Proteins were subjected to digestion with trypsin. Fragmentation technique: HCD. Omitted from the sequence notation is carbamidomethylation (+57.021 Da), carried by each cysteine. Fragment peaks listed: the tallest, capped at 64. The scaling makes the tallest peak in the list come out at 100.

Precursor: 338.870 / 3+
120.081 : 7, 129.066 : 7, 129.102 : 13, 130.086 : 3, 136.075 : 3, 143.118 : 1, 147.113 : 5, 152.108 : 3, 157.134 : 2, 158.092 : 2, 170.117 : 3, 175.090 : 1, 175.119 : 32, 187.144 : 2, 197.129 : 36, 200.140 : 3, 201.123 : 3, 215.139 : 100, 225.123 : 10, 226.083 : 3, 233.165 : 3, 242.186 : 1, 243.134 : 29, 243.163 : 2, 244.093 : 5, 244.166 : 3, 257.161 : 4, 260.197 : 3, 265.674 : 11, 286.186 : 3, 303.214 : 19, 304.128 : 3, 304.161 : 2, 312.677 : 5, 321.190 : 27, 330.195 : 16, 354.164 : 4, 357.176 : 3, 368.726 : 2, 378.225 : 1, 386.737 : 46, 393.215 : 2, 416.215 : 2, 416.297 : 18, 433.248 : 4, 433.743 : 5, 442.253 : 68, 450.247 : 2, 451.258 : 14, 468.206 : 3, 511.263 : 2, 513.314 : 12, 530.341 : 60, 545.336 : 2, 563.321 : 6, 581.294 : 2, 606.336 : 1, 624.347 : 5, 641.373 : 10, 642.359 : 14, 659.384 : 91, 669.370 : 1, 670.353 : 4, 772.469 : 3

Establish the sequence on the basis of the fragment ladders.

The precursor at m/z 338.870, charge 3+, has a neutral mass of 1013.588 Da.

y series read C-terminus first; origin at water plus a proton (19.018):
y1 147.113: +128.095 = K
y2 303.214: +156.101 = R
y3 416.297: +113.083 = L/I
y4 530.341: +114.044 = N
y5 659.384: +129.043 = E
y6 772.469: +113.085 = L/I
Remainder from the last y ion to MH+: 242.13 = perhaps E + L/I, or K + N (order unknown)

What the steps support is [242.13]LENLRK; they leave the rest open. Each L may be isoleucine.

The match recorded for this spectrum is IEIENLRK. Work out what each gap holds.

- IE: calculated 242.127, observed 242.13
The peptide's calculated mass is 1013.587 Da.

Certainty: very high
Ion assignments: y1-H2O 129.10, y1-NH3 130.09, y1 147.11, y3-NH3++ 200.14, a2 215.14, b2-H2O 225.12, int EN-H2O 226.08, b2 243.13, int EN 244.09, y4-NH3++ 257.16, y4++ 265.67, y2-NH3 286.19, y2 303.21, y5-H2O++ 321.19, y5++ 330.20, int IEN 357.18, y6-NH3++ 378.23, y6++ 386.74, y3 416.30, y7-H2O++ 442.25, y7++ 451.26, y4-NH3 513.31, y4 530.34, b5-H2O 581.29, y5-H2O 641.37, y5-NH3 642.36, y5 659.38, y6 772.47